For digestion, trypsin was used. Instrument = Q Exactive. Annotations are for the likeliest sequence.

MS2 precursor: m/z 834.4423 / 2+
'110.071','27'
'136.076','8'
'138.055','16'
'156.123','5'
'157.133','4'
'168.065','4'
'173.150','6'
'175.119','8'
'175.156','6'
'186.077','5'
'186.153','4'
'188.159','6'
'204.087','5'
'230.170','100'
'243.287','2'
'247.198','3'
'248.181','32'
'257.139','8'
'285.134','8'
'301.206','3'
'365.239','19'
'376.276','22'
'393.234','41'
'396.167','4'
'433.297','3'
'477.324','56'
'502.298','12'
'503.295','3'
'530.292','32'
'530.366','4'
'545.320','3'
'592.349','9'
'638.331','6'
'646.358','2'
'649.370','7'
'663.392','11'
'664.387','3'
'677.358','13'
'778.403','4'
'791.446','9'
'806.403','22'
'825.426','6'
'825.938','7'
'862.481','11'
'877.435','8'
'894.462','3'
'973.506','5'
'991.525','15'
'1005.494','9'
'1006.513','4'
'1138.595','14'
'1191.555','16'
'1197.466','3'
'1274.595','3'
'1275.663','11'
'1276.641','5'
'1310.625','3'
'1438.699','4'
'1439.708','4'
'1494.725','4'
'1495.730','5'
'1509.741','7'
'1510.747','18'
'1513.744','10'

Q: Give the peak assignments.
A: 230.170: intact tag, 477.324: y2, 393.234: b1, 530.292: b2, 110.071: imm H, 376.276: y1, 806.403: b4, 365.239: a1, 1191.555: b8, 991.525: y7, 1138.595: y8, 677.358: b3, 502.298: a2, 663.392: y4, 862.481: y6, 1275.663: y9, 592.349: y3, 1005.494: b6, 791.446: y5, 877.435: b5, 136.076: imm Y, 257.139: internal-HF-CO, 285.134: internal-HF, 825.938: precursor-NH3 2+, 649.370: a3, 638.331: y9 2+, 973.506: y7-H2O, 778.403: a4, 1274.595: b9-H2O, 646.358: y4-NH3

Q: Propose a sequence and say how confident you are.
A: (+229.16)-YHFEAQADTK(+229.16) (0.99)

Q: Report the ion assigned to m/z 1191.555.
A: The peak at m/z 1191.555 is the ion b8, which here means the first 8 residues (YHFEAQAD), charge 1+.